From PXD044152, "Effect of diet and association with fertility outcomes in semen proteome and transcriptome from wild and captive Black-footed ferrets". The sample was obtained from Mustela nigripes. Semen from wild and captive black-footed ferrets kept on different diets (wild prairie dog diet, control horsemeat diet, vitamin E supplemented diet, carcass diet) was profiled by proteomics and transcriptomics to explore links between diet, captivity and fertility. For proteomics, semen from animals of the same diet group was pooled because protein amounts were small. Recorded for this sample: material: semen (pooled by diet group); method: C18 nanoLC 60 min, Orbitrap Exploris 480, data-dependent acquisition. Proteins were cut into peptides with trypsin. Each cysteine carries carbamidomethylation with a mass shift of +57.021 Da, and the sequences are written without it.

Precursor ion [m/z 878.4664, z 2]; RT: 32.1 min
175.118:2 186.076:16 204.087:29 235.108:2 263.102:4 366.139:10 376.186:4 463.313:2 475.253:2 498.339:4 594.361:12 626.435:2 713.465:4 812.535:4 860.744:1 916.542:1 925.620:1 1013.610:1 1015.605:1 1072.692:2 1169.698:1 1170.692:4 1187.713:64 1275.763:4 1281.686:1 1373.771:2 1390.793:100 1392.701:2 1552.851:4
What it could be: {"DFIVS[Glycan:O-HexNAc2Hex1]KPILR": 0.90}
Chemical formula: C78H130N16O29; Error: -0.4 ppm; Explained intensity: 93%; Backbone bonds with an ion: 7 of 9; Precursor neutral mass: 1754.918 Da; Order not shown by the fragments: P7-L9
Assigned peaks:
m/z 1390.793: Y1
m/z 1187.713: Y0
m/z 204.087: HexNAc
m/z 186.076: HexNAc-H2O
m/z 594.361: Y0^2
m/z 366.139: HexHexNAc
m/z 376.186: b3
m/z 263.102: b2
m/z 713.465: y6
m/z 498.339: y4
m/z 812.535: y7
m/z 1072.692: y9
m/z 235.108: a2
m/z 463.313: y8^2
m/z 475.253: b4
m/z 626.435: y5
m/z 175.118: y1
m/z 925.620: y8
m/z 1013.610: b9